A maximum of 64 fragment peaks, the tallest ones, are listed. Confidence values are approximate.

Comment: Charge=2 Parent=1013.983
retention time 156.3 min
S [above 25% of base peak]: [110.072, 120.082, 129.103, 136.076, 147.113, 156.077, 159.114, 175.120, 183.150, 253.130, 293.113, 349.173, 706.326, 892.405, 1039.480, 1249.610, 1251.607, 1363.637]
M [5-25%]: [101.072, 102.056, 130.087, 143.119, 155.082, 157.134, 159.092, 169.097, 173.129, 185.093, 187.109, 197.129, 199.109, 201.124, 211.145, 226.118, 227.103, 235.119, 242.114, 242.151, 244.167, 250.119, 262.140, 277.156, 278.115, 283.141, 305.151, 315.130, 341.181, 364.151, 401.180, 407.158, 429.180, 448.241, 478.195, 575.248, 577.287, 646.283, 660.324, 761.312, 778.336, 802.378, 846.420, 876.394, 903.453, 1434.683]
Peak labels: y1 +K at 147.113; y2 +D at 262.140; y3 +S at 349.173; y4 +V at 448.241; y5 +E at 577.287; y6 +E at 706.326; y7 +W at 892.405; y8 +F at 1039.480; y10 +PI at 1249.610; y11 +N at 1363.637; y12 +A at 1434.683; b2 +SV at 187.109; b8 at 778.336; y1-18 at 129.103; y1-17 at 130.087; b2-18 at 169.097; b3-18 at 226.118; b4-18 at 283.141; b6-18 at 575.248; b7-18 at 646.283; b8-17 at 761.312; a2 at 159.114; internal PI-28 at 183.150; internal PI at 211.145; internal GGY at 278.115; internal YE at 293.113; internal EAN at 315.130; internal YEA at 364.151; internal GGYE at 407.158; internal YEAN at 478.195; internal PIFWEE at 802.378; Imm-E at 102.056; Imm-F at 120.082; Imm-Y at 136.076; Imm-W at 159.092
Peptide candidates: {"SVGGYEANPIFWEEVSDK": "99%"}
Formula: C92H131N21O31; Theoretical neutral mass: 2025.9320 Da; Explained intensity: 66%; Bonds covered: 12 of 17; Neutral mass: 2025.951 Da

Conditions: The sample under study is from Homo sapiens. Sample conditions: method: Q Exactive, LC-MS/MS. Spectra were acquired by HCD fragmentation.